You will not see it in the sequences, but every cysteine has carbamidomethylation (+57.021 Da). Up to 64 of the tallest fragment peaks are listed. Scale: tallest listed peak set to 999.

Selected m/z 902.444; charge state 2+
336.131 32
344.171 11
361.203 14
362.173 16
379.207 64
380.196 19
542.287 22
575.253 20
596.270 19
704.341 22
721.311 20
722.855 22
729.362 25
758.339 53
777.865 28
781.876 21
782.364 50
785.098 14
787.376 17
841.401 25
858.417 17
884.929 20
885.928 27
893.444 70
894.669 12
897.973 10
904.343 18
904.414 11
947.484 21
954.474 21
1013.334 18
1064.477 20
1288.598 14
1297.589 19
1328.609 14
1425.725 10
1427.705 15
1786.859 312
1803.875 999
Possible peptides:
#1 QIHPTCIPVSGDHQSK (90%)
Mods: only the fixed ones
Chemical formula: C76H122N24O25S
Calculated mass: 1802.8734 Da
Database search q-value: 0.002
Precursor neutral mass: 1802.873 Da
Order not fixed by the main ion series: Q1-I2, T5-I7, S10-K16
Assigned peaks: 758.339 y7, 954.474 y9, 1328.609 y12, 781.876 y14(2+), 379.207 b3, 947.484 b8, 596.270 y5-H2O, 704.341 y13-H2O(2+), 361.203 b3-H2O, 1288.598 b12-NH3, 893.444 precursor-H2O(2+), 1803.875 precursor

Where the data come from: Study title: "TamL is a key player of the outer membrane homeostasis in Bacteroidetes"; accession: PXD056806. Origin (species): Flavobacterium johnsoniae. Enzyme used for proteolysis: trypsin. Run on timsTOF Pro.